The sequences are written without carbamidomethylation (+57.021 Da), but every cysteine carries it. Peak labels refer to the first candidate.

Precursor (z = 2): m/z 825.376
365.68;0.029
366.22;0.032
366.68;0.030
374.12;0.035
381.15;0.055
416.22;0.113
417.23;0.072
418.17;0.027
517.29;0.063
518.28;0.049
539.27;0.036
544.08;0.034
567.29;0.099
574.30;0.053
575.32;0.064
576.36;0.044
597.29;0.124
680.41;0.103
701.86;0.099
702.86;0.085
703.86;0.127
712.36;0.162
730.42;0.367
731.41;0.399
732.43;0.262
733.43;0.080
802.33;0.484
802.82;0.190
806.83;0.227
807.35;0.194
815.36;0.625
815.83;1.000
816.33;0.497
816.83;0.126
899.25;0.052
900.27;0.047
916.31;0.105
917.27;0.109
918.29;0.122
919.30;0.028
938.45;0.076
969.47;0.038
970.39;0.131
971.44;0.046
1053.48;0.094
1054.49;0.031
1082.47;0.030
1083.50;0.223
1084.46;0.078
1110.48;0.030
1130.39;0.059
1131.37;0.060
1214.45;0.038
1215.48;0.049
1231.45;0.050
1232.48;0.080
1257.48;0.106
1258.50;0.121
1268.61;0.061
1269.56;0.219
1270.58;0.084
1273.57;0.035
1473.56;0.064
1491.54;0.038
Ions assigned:
* 381.15 = b(4)
* 539.27 = a(5)
* 567.29 = b(5)
* 597.29 = y(5)
* 680.41 = b(6)
* 703.86 = y(11)++
* 712.36 = y(6)
* 730.42 = y(12)-H2O++
* 938.45 = b(8)
* 970.39 = y(8)
* 971.44 = y(8) iso1
* 1053.48 = b(9)
* 1054.49 = b(9) iso1
* 1082.47 = a(10)
* 1083.50 = y(9)
* 1084.46 = y(9) iso1
* 1110.48 = b(10)
* 1269.56 = y(10)
* 1270.58 = y(10) iso1
* 1273.57 = b(11)
Call: ATAHWLEEN[Deamidated]GYTEK
Estimated probability: 0.99
Other candidates: nothing close
Modifications: deamidation on N9; Calculated monoisotopic mass: 1648.7369 Da; Bond coverage: 8 of 13; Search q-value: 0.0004; Residues the ladder does not order: A1-A3, T12-K14

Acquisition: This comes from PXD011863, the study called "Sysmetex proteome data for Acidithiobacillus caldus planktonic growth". The sample derives from Acidithiobacillus caldus. Conditions of this sample: material: planktonic cells. Proteins were proteolysed with trypsin. The instrument in this experiment was LTQ Orbitrap Elite. The fragment scans are low resolution (about ±0.5 m/z).